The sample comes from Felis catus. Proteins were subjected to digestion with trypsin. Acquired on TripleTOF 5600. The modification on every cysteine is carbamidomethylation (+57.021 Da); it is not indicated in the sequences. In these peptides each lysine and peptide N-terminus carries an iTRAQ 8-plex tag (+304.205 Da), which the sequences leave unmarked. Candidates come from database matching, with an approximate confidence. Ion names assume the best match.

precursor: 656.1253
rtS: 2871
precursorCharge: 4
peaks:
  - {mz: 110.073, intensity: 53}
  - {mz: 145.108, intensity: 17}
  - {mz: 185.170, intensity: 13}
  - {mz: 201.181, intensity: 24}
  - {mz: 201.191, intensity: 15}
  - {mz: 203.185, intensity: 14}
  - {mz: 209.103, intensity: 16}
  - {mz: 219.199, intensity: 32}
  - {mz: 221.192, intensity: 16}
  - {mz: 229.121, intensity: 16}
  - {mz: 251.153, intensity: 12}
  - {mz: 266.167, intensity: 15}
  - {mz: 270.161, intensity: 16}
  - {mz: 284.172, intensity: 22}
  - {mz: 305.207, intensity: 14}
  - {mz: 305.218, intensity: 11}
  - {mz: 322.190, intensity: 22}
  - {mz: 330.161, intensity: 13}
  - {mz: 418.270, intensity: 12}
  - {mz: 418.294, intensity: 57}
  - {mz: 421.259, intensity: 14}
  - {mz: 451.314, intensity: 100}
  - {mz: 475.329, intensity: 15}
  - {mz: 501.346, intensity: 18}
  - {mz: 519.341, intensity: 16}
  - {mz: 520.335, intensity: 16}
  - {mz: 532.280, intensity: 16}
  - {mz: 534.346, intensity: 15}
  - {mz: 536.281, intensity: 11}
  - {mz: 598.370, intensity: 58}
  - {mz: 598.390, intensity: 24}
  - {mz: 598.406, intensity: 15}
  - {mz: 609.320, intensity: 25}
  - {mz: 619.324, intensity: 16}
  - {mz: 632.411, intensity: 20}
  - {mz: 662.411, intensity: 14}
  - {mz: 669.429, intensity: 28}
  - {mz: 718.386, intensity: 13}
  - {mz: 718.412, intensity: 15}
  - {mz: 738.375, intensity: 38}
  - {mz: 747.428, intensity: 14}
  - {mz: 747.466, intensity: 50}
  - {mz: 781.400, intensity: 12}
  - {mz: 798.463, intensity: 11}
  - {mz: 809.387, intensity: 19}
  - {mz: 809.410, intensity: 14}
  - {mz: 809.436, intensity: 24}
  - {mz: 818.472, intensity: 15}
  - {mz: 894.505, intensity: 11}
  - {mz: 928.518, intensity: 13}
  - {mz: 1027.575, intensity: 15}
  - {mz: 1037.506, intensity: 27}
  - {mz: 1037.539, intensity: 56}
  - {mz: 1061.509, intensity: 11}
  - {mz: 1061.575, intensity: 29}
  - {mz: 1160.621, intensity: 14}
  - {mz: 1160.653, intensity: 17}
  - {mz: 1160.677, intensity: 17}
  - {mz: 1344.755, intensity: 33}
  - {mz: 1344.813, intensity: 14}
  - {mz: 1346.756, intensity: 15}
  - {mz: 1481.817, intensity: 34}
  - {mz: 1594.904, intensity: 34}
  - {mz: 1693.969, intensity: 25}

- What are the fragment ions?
  y1 +K (451.314), y2 +F (598.390), y3 +A (669.429), y5 +QM (928.518), y6 +V (1027.575), b1 +I (418.294), b2 +T (519.341), b4 +LD (747.466), b5 +A (818.472), b7 +QD (1061.575), b8 +V (1160.653), b10 +LA (1344.755), b11 +H (1481.817), b12 +L (1594.904), b13 +V (1693.969), imm. H (110.073)

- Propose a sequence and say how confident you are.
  {"ITLDAQDVLAHLVQMAFK": "99%"}

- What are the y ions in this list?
  y1, y2, y3, y5 and y6.

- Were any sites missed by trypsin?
  No missed cleavages.

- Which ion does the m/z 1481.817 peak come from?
  The identity of the m/z 1481.817 peak is b11: the first 11 residues (ITLDAQDVLAH), charge 1+.

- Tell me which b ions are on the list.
  b1, b2, b4, b5, b7, b8, b10, b11, b12 and b13.